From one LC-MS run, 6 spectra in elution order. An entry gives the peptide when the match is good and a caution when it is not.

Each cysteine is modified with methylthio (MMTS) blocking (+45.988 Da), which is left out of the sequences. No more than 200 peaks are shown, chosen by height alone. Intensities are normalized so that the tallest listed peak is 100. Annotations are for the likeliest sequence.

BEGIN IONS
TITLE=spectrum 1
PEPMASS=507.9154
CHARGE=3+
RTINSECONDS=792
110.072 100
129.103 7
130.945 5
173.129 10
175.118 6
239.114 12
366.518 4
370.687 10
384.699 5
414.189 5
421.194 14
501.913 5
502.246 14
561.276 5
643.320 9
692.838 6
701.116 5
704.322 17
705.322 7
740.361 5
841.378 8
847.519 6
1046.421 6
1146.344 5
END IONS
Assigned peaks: 175.12 -> y1, 704.32 -> y5, 841.38 -> y6, 421.19 -> y6(2+), 692.84 -> y11(2+), 239.11 -> b2, 501.91 -> precursor-H2O(3+), 110.07 -> Imm-H, 705.32 -> y5 isotope
Proposed peptides:
* HTVETLHE[+14.0157]EQER: 0.15
* HTVETLHEE[+14.0157]QER: 0.15
* HTVETLHEEQE[+14.0157]R: 0.15

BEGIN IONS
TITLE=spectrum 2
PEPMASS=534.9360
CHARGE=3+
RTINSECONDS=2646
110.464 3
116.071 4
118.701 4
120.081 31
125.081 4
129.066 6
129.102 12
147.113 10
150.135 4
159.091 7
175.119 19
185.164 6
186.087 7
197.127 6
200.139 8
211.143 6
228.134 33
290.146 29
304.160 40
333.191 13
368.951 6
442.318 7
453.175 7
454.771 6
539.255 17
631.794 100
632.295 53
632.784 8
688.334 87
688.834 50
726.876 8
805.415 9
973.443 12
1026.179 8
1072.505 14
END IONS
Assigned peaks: no assignments
Proposed peptides: no peptide assigned

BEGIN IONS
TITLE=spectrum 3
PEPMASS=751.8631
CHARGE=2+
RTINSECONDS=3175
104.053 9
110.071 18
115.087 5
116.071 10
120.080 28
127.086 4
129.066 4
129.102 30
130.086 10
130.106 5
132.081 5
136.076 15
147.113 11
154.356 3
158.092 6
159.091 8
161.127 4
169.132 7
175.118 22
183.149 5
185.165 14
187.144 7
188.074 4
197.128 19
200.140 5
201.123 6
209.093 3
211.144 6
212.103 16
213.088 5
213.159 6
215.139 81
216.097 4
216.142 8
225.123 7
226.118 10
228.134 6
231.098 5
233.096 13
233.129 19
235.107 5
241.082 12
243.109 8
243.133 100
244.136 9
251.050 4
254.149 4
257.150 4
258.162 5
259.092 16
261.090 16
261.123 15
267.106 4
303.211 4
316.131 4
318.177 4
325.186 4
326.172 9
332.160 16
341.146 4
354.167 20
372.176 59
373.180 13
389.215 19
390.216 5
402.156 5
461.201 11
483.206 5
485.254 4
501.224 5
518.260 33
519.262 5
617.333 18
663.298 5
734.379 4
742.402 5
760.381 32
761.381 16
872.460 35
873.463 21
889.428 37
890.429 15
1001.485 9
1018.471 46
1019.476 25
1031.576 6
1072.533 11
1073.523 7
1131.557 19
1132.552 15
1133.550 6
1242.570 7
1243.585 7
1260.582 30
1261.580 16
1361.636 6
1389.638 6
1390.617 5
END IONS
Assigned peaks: 175.12 -> y1, 318.18 -> y2, 389.22 -> y3, 518.26 -> y4, 617.33 -> y5, 760.38 -> y6, 889.43 -> y7, 1018.47 -> y8, 1131.56 -> y9, 1260.58 -> y10, 1389.64 -> y11, 243.13 -> b2, 372.18 -> b3, 485.25 -> b4, 158.09 -> y1-NH3, 501.22 -> y4-NH3, 1242.57 -> y10-H2O, 1243.59 -> y10-NH3, 225.12 -> b2-H2O, 354.17 -> b3-H2O, 215.14 -> a2, 231.10 -> int EE-CO, 241.08 -> int EE-H2O, 259.09 -> int EE, 216.14 -> a2 isotope, 244.14 -> b2 isotope, 373.18 -> b3 isotope, 390.22 -> y3 isotope, 519.26 -> y4 isotope, 761.38 -> y6 isotope, 890.43 -> y7 isotope, 1019.48 -> y8 isotope, 1132.55 -> y9 isotope, 1133.55 -> y9 2nd isotope, 1261.58 -> y10 isotope
Proposed peptides:
* IEELEEE[+14.0157]VEAE[+14.0157]R: 0.90

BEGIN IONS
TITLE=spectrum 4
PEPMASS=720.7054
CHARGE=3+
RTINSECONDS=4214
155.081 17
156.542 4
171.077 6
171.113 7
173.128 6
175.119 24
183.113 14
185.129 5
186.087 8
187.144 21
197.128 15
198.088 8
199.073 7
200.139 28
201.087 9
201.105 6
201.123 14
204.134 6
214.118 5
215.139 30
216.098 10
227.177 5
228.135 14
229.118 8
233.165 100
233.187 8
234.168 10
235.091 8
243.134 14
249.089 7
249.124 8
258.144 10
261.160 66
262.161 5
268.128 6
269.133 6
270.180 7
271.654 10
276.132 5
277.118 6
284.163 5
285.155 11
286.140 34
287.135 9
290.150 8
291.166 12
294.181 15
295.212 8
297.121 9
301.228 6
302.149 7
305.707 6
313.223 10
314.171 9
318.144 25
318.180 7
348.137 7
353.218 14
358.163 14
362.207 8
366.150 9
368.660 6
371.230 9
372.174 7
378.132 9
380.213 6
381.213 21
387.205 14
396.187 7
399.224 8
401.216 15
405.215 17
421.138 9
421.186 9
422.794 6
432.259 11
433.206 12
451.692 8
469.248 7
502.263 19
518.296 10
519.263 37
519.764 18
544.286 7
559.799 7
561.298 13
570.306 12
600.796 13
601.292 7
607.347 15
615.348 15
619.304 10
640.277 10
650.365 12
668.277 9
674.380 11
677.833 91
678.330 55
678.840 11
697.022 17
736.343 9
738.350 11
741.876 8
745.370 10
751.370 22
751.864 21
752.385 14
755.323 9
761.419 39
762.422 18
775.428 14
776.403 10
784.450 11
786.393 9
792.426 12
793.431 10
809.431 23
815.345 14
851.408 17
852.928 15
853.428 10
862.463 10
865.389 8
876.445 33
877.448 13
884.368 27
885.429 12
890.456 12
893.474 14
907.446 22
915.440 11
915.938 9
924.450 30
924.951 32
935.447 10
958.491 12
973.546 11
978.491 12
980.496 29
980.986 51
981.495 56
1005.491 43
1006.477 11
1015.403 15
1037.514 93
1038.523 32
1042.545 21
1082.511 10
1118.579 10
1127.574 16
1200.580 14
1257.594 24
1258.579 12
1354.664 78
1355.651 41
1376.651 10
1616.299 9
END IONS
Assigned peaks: no assignments
Proposed peptides: unidentified

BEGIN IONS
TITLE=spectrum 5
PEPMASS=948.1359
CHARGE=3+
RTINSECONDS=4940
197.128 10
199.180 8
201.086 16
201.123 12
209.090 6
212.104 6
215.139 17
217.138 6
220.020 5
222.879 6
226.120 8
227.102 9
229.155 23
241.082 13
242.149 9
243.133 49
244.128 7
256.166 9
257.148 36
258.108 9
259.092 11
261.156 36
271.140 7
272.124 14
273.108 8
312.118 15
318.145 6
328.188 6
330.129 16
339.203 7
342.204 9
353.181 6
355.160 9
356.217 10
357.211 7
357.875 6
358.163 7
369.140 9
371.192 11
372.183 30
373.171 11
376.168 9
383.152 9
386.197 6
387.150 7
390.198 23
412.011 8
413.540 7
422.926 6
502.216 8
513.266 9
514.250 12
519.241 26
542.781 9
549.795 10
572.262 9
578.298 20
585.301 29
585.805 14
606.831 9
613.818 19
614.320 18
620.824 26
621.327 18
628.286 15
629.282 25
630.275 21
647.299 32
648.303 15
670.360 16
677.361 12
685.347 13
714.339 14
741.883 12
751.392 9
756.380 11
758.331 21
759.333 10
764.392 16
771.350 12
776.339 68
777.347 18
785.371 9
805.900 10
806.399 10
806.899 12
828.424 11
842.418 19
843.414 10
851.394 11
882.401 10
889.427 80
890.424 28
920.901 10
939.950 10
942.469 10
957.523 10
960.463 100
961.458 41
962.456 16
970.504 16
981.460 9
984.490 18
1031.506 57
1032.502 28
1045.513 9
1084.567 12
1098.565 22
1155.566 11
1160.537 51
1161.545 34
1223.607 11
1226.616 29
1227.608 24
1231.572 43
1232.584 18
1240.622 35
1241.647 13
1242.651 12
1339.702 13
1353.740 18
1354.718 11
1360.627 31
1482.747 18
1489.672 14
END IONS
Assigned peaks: 261.16 -> y2, 390.20 -> y3, 519.24 -> y4, 647.30 -> y5, 776.34 -> y6, 889.43 -> y7, 960.46 -> y8, 1031.51 -> y9, 1160.54 -> y10, 1231.57 -> y11, 1360.63 -> y12, 1489.67 -> y13, 257.15 -> b2, 356.22 -> b3, 970.50 -> b8, 1098.57 -> b9, 549.80 -> b9(2+), 585.30 -> b10(2+), 1240.62 -> b11, 620.82 -> b11(2+), 1353.74 -> b12, 677.36 -> b12(2+), 1482.75 -> b13, 741.88 -> b13(2+), 244.13 -> y2-NH3, 372.18 -> y3-H2O, 373.17 -> y3-NH3, 502.22 -> y4-NH3, 629.28 -> y5-H2O, 630.28 -> y5-NH3, 758.33 -> y6-H2O, 572.26 -> y10-NH3(2+), 984.49 -> y18-H2O(2+), 1223.61 -> b11-NH3, 229.16 -> a2, 942.47 -> precursor-NH3(3+), 201.09 -> int EA, 215.14 -> int E[+14.0157]V-CO, 241.08 -> int EE-H2O, 242.15 -> int LQ, 243.13 -> int E[+14.0157]V, 256.17 -> int AAL, 258.11 -> int EQ, 259.09 -> int EE, 271.14 -> int QAA, 272.12 -> int AEA, 312.12 -> int EEA-H2O, 330.13 -> int EEA, 339.20 -> int VEK-H2O, 353.18 -> int ELQ-H2O, 357.21 -> int VEK, 369.14 -> int EQE-H2O, 371.19 -> int ELQ, 387.15 -> int EQE, 585.81 -> b10(2+) isotope, 621.33 -> b11(2+) isotope, 648.30 -> y5 isotope, 759.33 -> y6-H2O isotope, 777.35 -> y6 isotope, 890.42 -> y7 isotope, 961.46 -> y8 isotope, 962.46 -> y8 2nd isotope, 1032.50 -> y9 isotope, 1161.55 -> y10 isotope, 1232.58 -> y11 isotope
Proposed peptides:
* LE[+14.0157]VEKDELQAALEEAEAALEQEENK: 0.30
* LEVEKDE[+14.0157]LQAALEEAEAALEQEENK: 0.20
* LEVE[+14.0157]KDELQAALEEAEAALEQEENK: 0.20
* LEVEKD[+14.0157]ELQAALEEAEAALEQEENK: 0.10

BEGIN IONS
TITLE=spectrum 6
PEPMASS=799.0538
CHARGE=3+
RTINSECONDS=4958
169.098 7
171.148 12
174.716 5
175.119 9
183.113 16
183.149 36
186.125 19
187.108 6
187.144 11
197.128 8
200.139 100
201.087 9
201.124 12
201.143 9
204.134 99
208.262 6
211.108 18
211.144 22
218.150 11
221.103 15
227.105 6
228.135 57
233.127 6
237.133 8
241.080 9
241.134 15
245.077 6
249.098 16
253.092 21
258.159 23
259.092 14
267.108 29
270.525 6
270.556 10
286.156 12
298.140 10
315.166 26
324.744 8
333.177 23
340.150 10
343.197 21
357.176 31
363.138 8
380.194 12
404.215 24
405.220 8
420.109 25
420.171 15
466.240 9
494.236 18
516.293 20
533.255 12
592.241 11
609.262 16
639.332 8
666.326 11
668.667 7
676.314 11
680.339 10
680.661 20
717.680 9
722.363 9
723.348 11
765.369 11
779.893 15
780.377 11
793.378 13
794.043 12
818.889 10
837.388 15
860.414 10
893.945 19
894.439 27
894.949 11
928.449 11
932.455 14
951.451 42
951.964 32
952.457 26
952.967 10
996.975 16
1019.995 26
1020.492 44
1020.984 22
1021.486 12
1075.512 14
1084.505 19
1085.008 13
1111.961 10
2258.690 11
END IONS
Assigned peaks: 204.13 -> y2, 333.18 -> y3, 404.22 -> y4, 533.26 -> y5, 676.31 -> y6, 666.33 -> y11(2+), 779.89 -> y13(2+), 893.95 -> y15(2+), 951.45 -> y16(2+), 1020.00 -> y17(2+), 1084.51 -> y18(2+), 228.14 -> b2, 357.18 -> b3, 494.24 -> b4, 609.26 -> b5, 860.41 -> b14(2+), 186.13 -> y2-H2O, 187.11 -> y2-NH3, 315.17 -> y3-H2O, 1075.51 -> y18-H2O(2+), 211.11 -> b2-NH3, 340.15 -> b3-NH3, 592.24 -> b5-NH3, 200.14 -> a2, 466.24 -> a4, 793.38 -> precursor-NH3(3+), 201.09 -> int EA, 249.10 -> int EH-H2O, 253.09 -> int HD, 267.11 -> int EH, 380.19 -> int LEH, 201.14 -> a2 isotope, 405.22 -> y4 isotope, 894.44 -> y15(2+) isotope, 1020.49 -> y17(2+) isotope, 1085.01 -> y18(2+) isotope
Proposed peptides:
* NLEHDIDNIREQLEE[+14.0157]EAEGK: 0.80
* NLEHDIDNIREQLEEE[+14.0157]AEGK: 0.05

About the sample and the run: The sample was sourced from Diaphorina citri. Enzymatic digestion was performed using trypsin. For these measurements the instrument was Q Exactive.